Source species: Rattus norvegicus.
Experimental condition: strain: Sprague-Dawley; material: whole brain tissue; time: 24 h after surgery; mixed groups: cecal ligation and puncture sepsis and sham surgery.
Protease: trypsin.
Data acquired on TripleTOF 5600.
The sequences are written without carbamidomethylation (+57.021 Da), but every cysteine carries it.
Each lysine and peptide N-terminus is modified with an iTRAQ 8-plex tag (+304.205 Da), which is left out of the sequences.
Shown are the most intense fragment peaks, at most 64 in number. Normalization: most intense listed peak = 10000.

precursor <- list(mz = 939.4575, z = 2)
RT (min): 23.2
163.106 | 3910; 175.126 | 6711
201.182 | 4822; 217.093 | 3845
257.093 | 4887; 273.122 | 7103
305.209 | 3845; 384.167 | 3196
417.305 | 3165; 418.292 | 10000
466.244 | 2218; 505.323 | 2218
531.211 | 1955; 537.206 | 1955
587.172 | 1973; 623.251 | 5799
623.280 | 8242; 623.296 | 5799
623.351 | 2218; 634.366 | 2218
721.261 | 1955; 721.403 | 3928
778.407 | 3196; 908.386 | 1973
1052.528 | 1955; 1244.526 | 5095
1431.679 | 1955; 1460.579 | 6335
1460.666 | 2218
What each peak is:
418.292 b1
623.280 y5
273.122 y2-NH3
1460.579 y13
1244.526 y11
721.403 b4
305.209 tag ion
778.407 b5
505.323 b2
634.366 b3
721.261 y6-NH3
Candidate: ISESGQFSDGFEDR - 90%
Mods: only the fixed ones | Theoretical neutral mass: 1876.8746 Da | Mass error: +13.8 ppm | Matched intensity: 47% | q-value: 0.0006 | Stretches of unproven order: Q6-D9, G10-R14